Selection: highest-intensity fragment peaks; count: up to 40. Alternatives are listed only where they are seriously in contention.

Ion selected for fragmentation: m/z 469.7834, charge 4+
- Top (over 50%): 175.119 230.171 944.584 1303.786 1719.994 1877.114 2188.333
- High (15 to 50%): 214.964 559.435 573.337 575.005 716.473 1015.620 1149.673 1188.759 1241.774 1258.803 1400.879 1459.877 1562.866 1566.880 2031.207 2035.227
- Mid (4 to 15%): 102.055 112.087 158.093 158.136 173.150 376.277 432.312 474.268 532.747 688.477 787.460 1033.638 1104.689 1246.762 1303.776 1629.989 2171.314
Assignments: y1 +R at 175.119, y4 +GIE at 474.268, y5 +V at 573.337, b4 at 1188.759, b5 +D at 1303.786, b7 +VG at 1459.877, y1-NH3 at 158.093, a1 at 559.435, imm(E) at 102.055, imm(R-NH3) at 112.087, cleaved tag at 230.171
Putative peptide: [TMT6plex]-K[TMT6plex]K[TMT6plex]EDDVGIER [secure, 99%]
PTMs: a TMT 6/10/11-plex tag on the N-terminus, a TMT 6/10/11-plex tag on K1 and a TMT 6/10/11-plex tag on K2
Molecular formula: C73[13C]12H145N18[15N]3O25
Monoisotopic mass: 1875.1034 Da
Precursor error: +0.6 ppm
Matched intensity: 29%
From protein: Zinc finger CCCH domain-containing protein 13 (ZC3H13, Q5T200)
Location: 970-979
Taxon: Homo sapiens
Measured neutral mass: 1875.104 Da
Order not shown by the fragments: K1-D4, I8-E9

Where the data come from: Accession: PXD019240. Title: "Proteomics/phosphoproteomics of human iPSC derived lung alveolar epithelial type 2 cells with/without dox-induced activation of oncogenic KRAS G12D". The sample originates from Homo sapiens. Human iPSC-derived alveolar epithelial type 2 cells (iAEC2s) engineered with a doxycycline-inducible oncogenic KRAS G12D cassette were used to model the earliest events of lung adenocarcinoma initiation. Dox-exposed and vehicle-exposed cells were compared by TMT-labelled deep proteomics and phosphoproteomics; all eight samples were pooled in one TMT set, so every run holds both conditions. Sample details: strain: iPSC line with NKX2-1 GFP and SFTPC tdTomato reporters; material: iPSC-derived alveolar epithelial type 2 cells; genotype: doxycycline-inducible KRAS G12D in AAVS1; extract: whole proteome; tmt mix: doxycycline vs vehicle. Protein digestion was performed with trypsin. Tandem mass spectra were obtained on Q Exactive HF-X. These are deconvoluted peaks, so an ion of higher charge, the precursor included, can appear at its 1+ m/z.